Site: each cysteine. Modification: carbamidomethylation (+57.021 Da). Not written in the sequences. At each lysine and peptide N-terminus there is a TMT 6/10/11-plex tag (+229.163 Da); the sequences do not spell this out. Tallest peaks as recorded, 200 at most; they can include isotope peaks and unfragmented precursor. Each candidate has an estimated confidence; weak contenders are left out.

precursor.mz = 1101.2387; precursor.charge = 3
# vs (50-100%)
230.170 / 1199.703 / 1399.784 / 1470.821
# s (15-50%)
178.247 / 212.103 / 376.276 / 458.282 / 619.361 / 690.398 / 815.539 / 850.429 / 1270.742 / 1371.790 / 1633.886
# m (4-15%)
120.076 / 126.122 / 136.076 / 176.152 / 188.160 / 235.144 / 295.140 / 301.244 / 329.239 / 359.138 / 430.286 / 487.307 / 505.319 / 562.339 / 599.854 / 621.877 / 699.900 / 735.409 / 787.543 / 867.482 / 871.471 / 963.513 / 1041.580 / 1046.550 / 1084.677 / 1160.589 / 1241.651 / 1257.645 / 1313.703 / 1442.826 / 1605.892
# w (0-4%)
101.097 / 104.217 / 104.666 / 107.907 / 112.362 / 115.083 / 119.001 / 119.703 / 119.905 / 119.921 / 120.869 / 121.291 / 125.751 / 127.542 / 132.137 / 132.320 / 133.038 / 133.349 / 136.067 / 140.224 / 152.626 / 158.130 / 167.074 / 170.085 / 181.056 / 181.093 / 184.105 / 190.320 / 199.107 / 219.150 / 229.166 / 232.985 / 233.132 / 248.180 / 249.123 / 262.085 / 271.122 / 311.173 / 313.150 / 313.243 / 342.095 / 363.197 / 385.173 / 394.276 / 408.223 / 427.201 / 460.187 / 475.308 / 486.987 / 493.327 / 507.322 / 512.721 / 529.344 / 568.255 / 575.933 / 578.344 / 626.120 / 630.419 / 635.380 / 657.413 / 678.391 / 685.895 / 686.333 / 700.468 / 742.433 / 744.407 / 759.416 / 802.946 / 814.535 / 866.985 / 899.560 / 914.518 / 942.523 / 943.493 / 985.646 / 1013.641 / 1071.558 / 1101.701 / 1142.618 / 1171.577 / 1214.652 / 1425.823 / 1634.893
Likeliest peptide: VEKPTADAEAYVFTPNM[+15.9949]ICAGGEK
Estimated probability: 0.99
Formula: C137[13C]12H236N31[15N]3O45S2
Calculated monoisotopic mass: 3300.6979 Da
Protein match: Complement C1s subcomponent (C1S, P09871)
Organism: Homo sapiens
Assignments: 126.122 (reporter ion) | 136.076 (Imm-Y) | 199.107 (int(PT)) | 212.103 (int(PN)) | 230.170 (cleaved tag) | 249.123 (int(FT)) | 262.085 (int(NM[+15.9949])) | 295.140 (int(TPN-H2O)) | 301.244 (a1) | 313.150 (int(TPN)) | 329.239 (b1) | 359.138 (int(PNM[+15.9949])) | 376.276 (y1) | 385.173 (int(PTAD)) | 430.286 (a2) | 458.282 (b2) | 460.187 (int(TPNM[+15.9949])) | 487.307 (y2-H2O) | 505.319 (y2) | 507.322 (b5++) | 562.339 (y3) | 619.361 (y4) | 690.398 (y5) | 787.543 (a3) | 815.539 (b3) | 850.429 (y6) | 866.985 (b12++) | 963.513 (y7) | 985.646 (a5) | 1013.641 (b5) | 1046.550 (y8-CH4SO) | 1084.677 (b6) | 1160.589 (y9-CH4SO) | 1199.703 (b7) | 1257.645 (y10-CH4SO) | 1270.742 (b8) | 1371.790 (a9) | 1399.784 (b9) | 1442.826 (a10) | 1470.821 (b10) | 1605.892 (a11) | 1633.886 (b11) | 1634.893 (b11 isotope)

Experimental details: The sample derives from Homo sapiens. Sample conditions: material: secretome (cell culture supernatant). Digested with trypsin. The peptides were measured on Q Exactive.